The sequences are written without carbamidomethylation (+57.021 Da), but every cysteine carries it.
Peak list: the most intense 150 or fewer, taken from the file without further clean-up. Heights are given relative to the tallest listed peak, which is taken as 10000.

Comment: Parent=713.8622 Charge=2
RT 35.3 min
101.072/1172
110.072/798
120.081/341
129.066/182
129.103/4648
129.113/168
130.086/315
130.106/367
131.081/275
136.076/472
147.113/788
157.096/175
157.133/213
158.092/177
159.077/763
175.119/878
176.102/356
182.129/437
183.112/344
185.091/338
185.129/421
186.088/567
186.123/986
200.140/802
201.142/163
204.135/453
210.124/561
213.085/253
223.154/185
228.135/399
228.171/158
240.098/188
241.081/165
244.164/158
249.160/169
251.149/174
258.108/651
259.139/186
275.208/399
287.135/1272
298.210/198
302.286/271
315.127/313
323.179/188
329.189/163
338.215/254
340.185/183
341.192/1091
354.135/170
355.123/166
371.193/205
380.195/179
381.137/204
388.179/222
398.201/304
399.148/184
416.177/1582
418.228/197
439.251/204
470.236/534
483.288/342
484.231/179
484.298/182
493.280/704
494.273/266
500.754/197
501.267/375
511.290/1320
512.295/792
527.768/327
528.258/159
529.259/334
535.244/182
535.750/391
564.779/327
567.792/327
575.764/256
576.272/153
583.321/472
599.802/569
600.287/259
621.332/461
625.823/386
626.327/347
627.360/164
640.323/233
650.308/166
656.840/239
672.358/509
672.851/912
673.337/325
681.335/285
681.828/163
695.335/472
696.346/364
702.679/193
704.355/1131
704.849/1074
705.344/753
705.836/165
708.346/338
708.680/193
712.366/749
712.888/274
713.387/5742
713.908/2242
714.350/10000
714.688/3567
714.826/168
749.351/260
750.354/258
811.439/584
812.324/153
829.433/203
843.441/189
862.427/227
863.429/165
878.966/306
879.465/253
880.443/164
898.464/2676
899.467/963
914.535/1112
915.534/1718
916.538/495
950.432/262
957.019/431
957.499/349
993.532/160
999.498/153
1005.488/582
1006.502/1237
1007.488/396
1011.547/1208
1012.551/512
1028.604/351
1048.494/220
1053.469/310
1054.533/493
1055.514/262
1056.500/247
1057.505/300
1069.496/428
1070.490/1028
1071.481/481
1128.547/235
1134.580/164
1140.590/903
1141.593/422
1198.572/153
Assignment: TGQEISVEIEHGK 99%
Formula: C60H99N17O23
Precursor mass error: -0.1 ppm
Matched intensity: 30%
Bonds covered: 10 of 12
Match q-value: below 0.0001
Marked peaks: 147.113 y1 | 204.135 y2 | 341.192 y3 | 470.236 y4 | 583.321 y5 | 811.439 y7 | 898.464 y8 | 1011.547 y9 | 1140.590 y10 | 159.077 b2 | 287.135 b3 | 416.177 b4 | 529.259 b5 | 957.499 b9 | 129.103 y1-H2O | 130.086 y1-NH3 | 186.123 y2-H2O | 695.335 y6-NH3 | 880.443 y8-H2O | 993.532 y9-H2O | 625.823 y11-H2O²⁺ | 399.148 b4-NH3 | 1069.496 b10-NH3 | 131.081 a2 | 259.139 a3 | 501.267 a5 | 371.193 int QEI | 380.195 int IEH | 101.072 imm Q | 110.072 imm H | 130.106 y1-H2O iso1 | 626.327 y11-H2O²⁺ iso1 | 899.467 y8 iso1 | 1012.551 y9 iso1 | 1141.593 y10 iso1

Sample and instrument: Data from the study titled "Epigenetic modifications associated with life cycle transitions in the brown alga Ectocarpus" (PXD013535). The biological source of the sample is Ectocarpus siliculosus. Recorded for this sample: strain: Ec32; material: histones from isolated nuclei; extract: acid-extracted histones, SDS-PAGE gel band, protease digest. Protease for the digest: trypsin. Mass spectrometer Q Exactive HF-X, fragmentation HCD.